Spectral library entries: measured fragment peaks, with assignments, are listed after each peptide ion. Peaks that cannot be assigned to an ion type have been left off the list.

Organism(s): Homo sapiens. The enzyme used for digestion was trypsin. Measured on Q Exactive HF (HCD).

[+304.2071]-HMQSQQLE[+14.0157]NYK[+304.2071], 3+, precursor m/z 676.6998
[101.071,3463] [Imm-Q] / [104.053,1454] [Imm-M] / [110.072,1385] [Imm-H] / [136.076,1044] [Imm-Y]
[216.098,1585] [QS internal] / [305.215,3350] [cleaved tag] / [344.157,1038] [QSQ internal] / [351.190,4414] [b3 2+]
[385.700,2626] [b4-H2O 2+] / [394.706,2376] [b4 2+] / [414.278,1735] [a1] / [442.274,8122] [b1]
[449.730,3697] [b5-H2O 2+] / [451.320,10000] [y1] / [458.735,4039] [b5 2+] / [514.253,1787] [b6-NH3 2+]
[522.765,6263] [b6 2+] / [573.314,5022] [b2] / [579.305,1003] [b7 2+] / [614.384,4803] [y2]
[701.373,4265] [b3] / [711.400,1197] [y3-NH3] / [728.427,4822] [y3] / [788.404,1876] [b4]
[871.485,3406] [y4] / [916.463,1806] [b5] / [984.572,1243] [y5] / [1044.522,1021] [b6]
Match confidence: 90%

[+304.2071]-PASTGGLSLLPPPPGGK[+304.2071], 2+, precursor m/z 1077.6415
[195.113,382] [PP internal] / [305.214,636] [cleaved tag] / [445.310,321] [a2] / [451.320,617] [y1]
[473.304,1257] [b2] / [508.342,441] [y2] / [560.337,1016] [b3] / [565.364,769] [y3]
[661.382,798] [b4] / [662.417,2468] [y4] / [718.406,543] [b5] / [759.469,10000] [y5]
[775.428,1477] [b6] / [856.522,6006] [y6] / [860.520,535] [a7] / [888.512,2178] [b7]
[947.550,387] [a8] / [953.575,9956] [y7] / [957.534,1317] [b8-H2O] / [975.544,3591] [b8]
[1060.632,925] [a9] / [1066.659,342] [y8] / [1070.618,2690] [b9-H2O] / [1088.627,3247] [b9]
[1173.715,594] [a10] / [1183.705,366] [b10-H2O] / [1201.712,4534] [b10] / [1298.767,248] [b11]
Match confidence: 99%

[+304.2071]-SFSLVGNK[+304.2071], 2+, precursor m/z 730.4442
[305.215,4667] [cleaved tag] / [364.252,1053] [a1] / [392.246,6159] [b1] / [451.321,7114] [y1]
[511.321,1270] [a2] / [539.317,2053] [b2] / [565.365,1658] [y2] / [608.337,1129] [b3-H2O]
[622.385,10000] [y3] / [626.348,6371] [b3] / [711.437,2388] [a4] / [721.458,3913] [y4]
[739.432,8363] [b4] / [810.508,1427] [a5] / [834.537,1156] [y5] / [838.501,6448] [b5]
[895.520,1829] [b6] / [921.571,2082] [y6] / [1009.565,1718] [b7] / [1068.643,1705] [y7]
Match confidence: 99%